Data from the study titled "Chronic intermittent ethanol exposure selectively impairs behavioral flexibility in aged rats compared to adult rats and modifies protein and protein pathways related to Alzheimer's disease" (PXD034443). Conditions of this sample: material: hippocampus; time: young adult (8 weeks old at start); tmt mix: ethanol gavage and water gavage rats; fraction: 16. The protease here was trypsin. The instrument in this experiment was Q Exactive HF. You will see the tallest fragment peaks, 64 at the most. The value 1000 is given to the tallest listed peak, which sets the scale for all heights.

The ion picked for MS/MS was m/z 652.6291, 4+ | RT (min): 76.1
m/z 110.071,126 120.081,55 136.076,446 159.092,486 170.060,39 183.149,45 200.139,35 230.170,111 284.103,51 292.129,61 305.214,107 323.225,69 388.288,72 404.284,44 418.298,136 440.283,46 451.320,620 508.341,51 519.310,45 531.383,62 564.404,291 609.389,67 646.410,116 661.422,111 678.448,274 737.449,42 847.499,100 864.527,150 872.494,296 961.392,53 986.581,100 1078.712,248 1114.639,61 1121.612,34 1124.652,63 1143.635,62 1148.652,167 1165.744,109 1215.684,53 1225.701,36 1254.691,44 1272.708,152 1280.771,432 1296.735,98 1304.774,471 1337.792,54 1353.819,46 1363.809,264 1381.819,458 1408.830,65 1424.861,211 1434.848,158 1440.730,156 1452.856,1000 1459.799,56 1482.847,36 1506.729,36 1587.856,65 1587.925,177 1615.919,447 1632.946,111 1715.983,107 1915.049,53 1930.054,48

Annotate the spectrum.
| m/z | ion |
|---|---|
| 451.320 | y1 +K[TMTpro] |
| 564.404 | y2 +L |
| 678.448 | y3 +N |
| 864.527 | y4 +W |
| 418.298 | b1 +[TMTpro]-L |
| 531.383 | b2 +L |
| 646.410 | b3 +D |
| 1078.712 | b4 +K[TMTpro] |
| 1165.744 | b5 +S |
| 1280.771 | b6 +D |
| 1381.819 | b7 +T |
| 1452.856 | b8 +A |
| 1615.919 | b9 +Y |
| 872.494 | b10^2 +Q |
| 1930.054 | b11 +W |
| 661.422 | y3-NH3 |
| 847.499 | y4-NH3 |
| 1363.809 | b7-H2O |
| 1434.848 | b8-H2O |
| 1353.819 | a7 |
| 1424.861 | a8 |
| 1587.925 | a9 |
| 292.129 | internal YQ |
| 136.076 | Y immonium |
| 159.092 | W immonium |
| 305.214 | tag ion |

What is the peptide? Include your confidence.
1) [TMTpro]-LLDK[TMTpro]SDTAYQWNLK[TMTpro] (0.99)

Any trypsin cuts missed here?
Yes: after K4 (1 in all).